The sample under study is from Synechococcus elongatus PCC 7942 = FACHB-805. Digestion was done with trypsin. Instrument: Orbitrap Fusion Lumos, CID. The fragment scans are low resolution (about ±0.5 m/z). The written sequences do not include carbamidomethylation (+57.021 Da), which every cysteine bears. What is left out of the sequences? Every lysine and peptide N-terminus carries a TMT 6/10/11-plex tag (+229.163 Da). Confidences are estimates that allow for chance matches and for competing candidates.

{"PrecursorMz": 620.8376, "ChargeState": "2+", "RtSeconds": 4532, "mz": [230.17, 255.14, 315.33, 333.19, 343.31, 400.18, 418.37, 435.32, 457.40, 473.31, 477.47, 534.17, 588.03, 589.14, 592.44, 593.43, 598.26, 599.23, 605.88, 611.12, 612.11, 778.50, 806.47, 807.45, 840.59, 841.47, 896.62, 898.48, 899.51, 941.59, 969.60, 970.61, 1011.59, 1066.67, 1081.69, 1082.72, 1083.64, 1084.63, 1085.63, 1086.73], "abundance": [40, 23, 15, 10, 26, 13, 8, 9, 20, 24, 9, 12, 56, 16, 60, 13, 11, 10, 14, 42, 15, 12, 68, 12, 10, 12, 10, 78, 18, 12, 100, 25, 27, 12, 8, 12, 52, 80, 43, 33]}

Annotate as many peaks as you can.
435.32 y3 +YPR | 841.47 y6 +GYW | 898.48 y7 +G | 343.31 b1 +L | 400.18 b2 +G | 457.40 b3 +G | 806.47 b5 +YW | 969.60 b6 +Y | 1066.67 b7 +P | 255.14 y2-NH3 | 315.33 a1 | 778.50 a5 | 941.59 a6 | 807.45 b5 M+1 | 899.51 y7 M+1 | 970.61 b6 M+1

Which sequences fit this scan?
LGGYWYPR
Chance of being right: 0.99

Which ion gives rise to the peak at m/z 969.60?
At m/z 969.60: b6, corresponding to the first 6 residues (LGGYWY), charge 1+.

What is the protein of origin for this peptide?
NADPH-dependent 7-cyano-7-deazaguanine reductase (queF, Q8GJN6), residues 135 to 142.

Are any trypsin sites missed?
No missed sites.